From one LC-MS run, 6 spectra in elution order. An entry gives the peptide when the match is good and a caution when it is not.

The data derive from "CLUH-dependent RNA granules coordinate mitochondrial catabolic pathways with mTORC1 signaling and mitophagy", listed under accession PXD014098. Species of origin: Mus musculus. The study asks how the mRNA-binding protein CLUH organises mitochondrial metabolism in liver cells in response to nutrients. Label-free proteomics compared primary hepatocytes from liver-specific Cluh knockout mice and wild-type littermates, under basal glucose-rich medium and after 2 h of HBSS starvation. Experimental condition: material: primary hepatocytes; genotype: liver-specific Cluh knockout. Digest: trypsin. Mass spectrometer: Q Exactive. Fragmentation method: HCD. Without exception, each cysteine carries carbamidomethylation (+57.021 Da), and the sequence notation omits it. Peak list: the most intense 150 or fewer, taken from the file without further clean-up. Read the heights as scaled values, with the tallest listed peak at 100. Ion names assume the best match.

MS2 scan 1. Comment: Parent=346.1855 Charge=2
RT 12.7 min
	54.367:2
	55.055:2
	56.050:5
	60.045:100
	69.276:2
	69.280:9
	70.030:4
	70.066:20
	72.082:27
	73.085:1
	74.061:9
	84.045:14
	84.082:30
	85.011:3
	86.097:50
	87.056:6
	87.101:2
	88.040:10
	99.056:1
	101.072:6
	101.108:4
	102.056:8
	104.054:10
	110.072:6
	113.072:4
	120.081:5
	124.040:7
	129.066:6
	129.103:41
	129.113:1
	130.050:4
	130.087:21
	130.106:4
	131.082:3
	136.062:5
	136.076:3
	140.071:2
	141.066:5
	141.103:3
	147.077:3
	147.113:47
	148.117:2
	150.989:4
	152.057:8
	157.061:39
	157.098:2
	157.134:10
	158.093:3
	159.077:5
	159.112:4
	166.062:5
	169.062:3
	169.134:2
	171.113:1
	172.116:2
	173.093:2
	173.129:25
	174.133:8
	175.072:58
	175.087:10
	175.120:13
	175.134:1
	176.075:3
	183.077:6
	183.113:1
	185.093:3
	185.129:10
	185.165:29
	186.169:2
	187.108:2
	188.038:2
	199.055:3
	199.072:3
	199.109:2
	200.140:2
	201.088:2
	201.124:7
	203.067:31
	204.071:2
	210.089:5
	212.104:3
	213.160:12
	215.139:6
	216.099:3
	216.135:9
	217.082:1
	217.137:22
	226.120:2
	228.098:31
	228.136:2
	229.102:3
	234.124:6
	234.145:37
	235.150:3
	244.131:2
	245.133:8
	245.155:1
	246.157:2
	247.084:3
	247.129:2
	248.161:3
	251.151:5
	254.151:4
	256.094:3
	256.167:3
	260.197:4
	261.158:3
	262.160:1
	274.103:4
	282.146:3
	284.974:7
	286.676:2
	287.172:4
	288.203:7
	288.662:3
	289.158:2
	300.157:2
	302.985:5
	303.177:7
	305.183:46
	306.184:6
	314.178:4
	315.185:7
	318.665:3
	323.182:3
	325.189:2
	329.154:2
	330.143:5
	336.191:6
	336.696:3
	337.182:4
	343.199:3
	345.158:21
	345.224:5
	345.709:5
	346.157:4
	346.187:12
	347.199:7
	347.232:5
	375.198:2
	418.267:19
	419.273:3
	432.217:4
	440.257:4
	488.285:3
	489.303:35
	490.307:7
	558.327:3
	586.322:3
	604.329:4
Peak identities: 147.113 is y(1) +K, 234.145 is y(2) +S, 418.267 is y(4) +AI, 489.303 is y(5) +A, 245.155 is y(5)++, 604.329 is y(6) +D, 203.067 is b(2) +SD, 274.103 is b(3) +A, 129.103 is y(1)-H2O, 130.087 is y(1)-NH3, 216.135 is y(2)-H2O, 201.124 is y(4)-NH3++, 586.322 is y(6)-H2O, 256.094 is b(3)-H2O, 60.045 is a(1), 175.072 is a(2), 337.182 is precursor-H2O++, 346.187 is precursor++, 256.167 is int. AAI, 343.199 is int. AAIS, 84.082 is immonium K-NH3, 86.097 is immonium L/I, 88.040 is immonium D, 101.108 is immonium K, 87.101 is immonium L/I isotope, 148.117 is y(1) isotope, 204.071 is b(2) isotope, 235.150 is y(2) isotope, 419.273 is y(4) isotope, 490.307 is y(5) isotope
Top hit: SDAAISK
Match probability: 0.60
Close rivals: -

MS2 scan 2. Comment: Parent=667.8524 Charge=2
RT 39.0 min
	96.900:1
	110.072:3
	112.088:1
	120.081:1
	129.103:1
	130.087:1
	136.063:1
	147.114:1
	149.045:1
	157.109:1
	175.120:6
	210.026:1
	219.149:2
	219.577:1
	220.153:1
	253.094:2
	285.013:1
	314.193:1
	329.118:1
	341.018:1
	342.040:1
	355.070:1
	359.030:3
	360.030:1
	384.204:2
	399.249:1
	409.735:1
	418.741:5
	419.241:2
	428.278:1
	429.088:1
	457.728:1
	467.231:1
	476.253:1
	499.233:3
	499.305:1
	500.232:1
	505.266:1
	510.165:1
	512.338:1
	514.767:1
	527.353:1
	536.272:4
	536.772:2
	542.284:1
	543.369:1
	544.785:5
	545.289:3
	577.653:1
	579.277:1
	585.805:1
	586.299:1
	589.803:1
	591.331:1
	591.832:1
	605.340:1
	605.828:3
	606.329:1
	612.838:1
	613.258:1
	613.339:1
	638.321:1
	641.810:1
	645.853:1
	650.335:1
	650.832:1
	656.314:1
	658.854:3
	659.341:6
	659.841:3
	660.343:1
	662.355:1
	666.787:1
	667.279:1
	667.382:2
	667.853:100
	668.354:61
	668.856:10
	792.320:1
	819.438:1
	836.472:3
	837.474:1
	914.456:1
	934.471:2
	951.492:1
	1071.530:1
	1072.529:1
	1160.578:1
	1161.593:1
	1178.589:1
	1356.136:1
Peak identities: none made
Top hit: no reliable match

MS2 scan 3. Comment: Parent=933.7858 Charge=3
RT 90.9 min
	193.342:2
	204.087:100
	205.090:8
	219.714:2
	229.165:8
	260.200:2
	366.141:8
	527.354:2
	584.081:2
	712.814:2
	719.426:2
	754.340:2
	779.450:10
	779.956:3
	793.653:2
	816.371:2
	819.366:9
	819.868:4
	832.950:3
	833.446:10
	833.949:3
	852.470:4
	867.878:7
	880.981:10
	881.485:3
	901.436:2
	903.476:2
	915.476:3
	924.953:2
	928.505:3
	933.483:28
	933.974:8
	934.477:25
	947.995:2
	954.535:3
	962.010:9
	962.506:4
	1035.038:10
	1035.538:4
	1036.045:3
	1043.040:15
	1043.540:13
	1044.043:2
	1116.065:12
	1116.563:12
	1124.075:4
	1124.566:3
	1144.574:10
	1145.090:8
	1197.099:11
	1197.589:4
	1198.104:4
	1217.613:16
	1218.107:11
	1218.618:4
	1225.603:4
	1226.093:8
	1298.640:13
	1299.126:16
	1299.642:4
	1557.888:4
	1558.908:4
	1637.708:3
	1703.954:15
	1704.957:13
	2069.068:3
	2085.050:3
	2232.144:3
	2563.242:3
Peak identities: none made
Top hit: not identified

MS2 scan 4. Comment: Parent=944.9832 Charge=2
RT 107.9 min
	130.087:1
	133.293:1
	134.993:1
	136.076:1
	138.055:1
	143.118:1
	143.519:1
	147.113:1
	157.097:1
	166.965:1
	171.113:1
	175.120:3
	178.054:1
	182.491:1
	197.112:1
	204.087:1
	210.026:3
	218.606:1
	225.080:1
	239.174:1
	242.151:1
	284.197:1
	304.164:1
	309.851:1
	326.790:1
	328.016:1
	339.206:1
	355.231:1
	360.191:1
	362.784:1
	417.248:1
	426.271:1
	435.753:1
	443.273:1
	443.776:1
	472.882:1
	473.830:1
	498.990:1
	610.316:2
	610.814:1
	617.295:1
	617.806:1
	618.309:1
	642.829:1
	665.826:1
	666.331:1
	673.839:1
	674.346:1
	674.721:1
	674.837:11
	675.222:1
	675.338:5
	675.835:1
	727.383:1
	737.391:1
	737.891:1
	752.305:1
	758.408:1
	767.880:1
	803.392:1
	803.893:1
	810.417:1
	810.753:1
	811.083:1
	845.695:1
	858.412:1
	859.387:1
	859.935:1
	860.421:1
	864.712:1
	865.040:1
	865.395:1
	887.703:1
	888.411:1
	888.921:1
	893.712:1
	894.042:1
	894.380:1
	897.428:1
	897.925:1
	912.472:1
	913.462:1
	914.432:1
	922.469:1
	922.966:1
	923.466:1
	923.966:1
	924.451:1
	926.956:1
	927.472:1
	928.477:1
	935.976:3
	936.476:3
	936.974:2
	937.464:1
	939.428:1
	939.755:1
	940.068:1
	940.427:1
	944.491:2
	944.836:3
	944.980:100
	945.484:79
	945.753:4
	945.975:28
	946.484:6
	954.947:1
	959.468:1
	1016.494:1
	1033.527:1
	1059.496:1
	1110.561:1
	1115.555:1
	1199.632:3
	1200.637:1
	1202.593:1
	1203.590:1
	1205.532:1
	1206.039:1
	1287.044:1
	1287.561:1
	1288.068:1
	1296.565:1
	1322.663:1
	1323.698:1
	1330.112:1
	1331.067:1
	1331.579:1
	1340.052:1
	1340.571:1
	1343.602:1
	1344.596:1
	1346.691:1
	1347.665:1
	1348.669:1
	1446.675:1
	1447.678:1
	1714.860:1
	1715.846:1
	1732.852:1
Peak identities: none made
Top hit: not identified

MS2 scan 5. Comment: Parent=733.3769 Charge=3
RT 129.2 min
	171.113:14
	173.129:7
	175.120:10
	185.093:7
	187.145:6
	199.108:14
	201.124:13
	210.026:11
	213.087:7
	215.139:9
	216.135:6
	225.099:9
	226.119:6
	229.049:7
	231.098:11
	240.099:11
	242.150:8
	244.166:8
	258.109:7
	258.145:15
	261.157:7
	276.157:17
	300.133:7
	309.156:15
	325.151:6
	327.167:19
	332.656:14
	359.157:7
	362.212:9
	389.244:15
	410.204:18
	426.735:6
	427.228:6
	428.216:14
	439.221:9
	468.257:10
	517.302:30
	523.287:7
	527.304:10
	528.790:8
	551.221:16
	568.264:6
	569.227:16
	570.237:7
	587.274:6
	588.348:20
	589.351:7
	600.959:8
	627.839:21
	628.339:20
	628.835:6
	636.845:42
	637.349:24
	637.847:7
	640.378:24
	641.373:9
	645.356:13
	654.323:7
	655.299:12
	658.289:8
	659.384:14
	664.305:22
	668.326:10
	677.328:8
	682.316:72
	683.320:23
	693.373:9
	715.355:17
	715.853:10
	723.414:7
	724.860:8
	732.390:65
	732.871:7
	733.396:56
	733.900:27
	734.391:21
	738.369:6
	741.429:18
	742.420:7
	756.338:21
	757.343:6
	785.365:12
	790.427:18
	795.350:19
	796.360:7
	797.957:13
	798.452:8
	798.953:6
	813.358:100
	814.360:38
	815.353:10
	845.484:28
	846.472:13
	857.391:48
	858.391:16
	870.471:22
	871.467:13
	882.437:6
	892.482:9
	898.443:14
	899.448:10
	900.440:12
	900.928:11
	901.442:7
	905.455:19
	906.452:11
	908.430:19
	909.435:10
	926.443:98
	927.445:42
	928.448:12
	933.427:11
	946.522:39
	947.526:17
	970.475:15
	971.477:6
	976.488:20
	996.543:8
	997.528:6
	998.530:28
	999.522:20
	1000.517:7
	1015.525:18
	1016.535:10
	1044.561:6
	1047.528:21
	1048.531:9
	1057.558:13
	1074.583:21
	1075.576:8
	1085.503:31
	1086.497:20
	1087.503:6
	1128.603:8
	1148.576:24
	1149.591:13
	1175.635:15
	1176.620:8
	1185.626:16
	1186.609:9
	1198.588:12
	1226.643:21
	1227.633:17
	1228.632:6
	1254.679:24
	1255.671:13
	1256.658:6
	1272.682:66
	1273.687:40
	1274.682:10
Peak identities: none made
Top hit: unidentified
Seems to contain ions of: RIQEITEQLDITTSEYEK, 3+, precursor 732.71. Ions: 276.157 is y(2), 439.221 is y(3), 568.264 is y(4), 640.378 is b(5), 741.429 is b(6), 756.338 is y(6), 857.391 is y(7), 870.471 is b(7), 970.475 is y(8), 998.530 is b(8), 1085.503 is y(9), 1198.588 is y(10), 1226.643 is b(10)

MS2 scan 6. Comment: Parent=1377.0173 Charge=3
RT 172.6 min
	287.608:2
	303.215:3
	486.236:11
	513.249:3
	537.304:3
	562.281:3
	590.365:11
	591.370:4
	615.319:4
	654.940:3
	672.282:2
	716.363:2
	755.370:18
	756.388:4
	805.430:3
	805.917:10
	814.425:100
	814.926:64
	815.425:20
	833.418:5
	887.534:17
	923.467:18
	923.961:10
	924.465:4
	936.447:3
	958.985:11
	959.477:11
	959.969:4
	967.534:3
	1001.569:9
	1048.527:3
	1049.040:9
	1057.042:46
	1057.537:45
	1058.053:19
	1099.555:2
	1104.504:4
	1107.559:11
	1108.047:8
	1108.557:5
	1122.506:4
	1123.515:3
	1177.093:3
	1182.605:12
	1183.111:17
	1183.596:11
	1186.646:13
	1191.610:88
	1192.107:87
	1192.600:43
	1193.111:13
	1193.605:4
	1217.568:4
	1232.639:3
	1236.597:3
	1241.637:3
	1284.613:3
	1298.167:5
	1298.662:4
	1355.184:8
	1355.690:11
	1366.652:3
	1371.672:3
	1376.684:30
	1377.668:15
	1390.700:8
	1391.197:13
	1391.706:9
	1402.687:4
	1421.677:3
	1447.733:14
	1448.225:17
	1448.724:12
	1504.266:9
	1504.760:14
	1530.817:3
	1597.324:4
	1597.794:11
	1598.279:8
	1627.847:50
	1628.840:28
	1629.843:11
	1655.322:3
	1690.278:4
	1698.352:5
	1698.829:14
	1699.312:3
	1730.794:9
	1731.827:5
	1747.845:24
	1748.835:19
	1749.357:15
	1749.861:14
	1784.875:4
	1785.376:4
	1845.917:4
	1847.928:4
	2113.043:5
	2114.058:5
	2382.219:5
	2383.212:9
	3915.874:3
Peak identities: none made
Top hit: not identified